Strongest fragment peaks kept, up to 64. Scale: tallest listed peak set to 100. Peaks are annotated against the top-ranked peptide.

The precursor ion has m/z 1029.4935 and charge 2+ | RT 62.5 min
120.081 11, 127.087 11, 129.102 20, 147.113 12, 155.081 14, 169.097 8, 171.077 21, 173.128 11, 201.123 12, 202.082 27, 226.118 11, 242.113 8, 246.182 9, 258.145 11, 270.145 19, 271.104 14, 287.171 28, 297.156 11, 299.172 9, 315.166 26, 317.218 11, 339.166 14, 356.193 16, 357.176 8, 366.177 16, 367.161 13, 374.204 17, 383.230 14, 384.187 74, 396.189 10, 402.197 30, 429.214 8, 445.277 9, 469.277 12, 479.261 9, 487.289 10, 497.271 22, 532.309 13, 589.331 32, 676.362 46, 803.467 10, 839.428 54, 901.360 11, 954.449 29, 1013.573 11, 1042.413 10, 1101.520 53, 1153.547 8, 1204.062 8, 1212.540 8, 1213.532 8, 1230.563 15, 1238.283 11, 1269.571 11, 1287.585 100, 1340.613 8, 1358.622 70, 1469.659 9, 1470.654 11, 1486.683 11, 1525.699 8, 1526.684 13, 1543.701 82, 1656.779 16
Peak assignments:
imm(F) 120.081
y1-H2O 129.102
y1 147.113
LS-CO internal 173.128
LS internal 201.123
b3 202.082
y2 246.182
GLS internal 258.145
a4 287.171
b4-H2O 297.156
IGQ internal 299.172
b4 315.166
y3 317.218
a5 374.204
b5-H2O 384.187
b5 402.197
y4 445.277
b6-H2O 497.271
y5 532.309
y6 589.331
y7 676.362
y8 839.428
y9 954.449
y10 1101.520
y11-NH3 1213.532
y11 1230.563
y12-H2O 1269.571
y12 1287.585
y13-H2O 1340.613
y13 1358.622
b15 1469.659
b15 M+1 1470.654
y14 1486.683
y15-H2O 1525.699
b16 1526.684
y15 1543.701
y16 1656.779
Peptide call: SGGLSIGQAGEFDYSGSQAVK (99%)
Formula: C88H136N24O33 | Theoretical neutral mass: 2056.9702 Da | Mass error: +1.1 ppm | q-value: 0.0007

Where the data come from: The sample originates from Homo sapiens. The experiment did not involve protease digestion of the sample. These are HCD spectra acquired on Orbitrap Fusion Lumos.